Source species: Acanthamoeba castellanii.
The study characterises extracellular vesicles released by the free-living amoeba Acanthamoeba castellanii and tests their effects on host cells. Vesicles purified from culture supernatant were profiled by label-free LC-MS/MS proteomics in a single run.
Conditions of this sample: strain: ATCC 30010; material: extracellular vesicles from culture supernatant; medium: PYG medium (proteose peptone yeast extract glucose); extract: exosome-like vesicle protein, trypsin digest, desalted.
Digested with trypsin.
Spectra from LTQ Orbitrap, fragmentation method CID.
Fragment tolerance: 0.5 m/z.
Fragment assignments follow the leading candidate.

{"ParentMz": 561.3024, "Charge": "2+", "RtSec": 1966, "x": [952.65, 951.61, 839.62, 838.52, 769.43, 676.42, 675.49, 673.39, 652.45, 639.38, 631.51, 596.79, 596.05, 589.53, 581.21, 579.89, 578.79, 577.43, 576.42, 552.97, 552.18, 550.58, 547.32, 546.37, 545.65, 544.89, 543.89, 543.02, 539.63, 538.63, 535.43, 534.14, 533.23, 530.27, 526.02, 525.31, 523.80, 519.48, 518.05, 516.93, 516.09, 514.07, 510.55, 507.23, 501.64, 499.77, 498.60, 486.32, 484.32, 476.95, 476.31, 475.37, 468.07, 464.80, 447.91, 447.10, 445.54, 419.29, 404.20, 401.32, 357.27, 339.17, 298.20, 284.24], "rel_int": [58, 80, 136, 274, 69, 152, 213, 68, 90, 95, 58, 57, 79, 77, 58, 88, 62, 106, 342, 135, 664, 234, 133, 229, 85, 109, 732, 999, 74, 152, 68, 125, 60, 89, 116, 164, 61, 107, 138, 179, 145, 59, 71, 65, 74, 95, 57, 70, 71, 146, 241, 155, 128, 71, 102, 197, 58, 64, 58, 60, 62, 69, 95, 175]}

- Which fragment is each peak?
  552.18 [precursor-H2O 2+], 576.42 [y5], 838.52 [y7], 476.31 [y8 2+], 546.37 [b5], 675.49 [y6], 284.24 [b3], 475.37 [y4], 839.62 [y7 13C], 577.43 [y5 13C], 951.61 [y8], 419.29 [a4], 952.65 [y8 13C]

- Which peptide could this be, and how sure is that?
  VAIYVTDNAR (prob. 0.98)

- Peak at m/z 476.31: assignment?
  Assignment for m/z 476.31: y8 2+, i.e. the last 8 residues (IYVTDNAR), charge 2+.

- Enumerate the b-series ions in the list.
  b3 and b5.

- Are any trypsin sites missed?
  Count: 0.

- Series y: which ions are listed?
  y4, y5, y6, y7 and y8.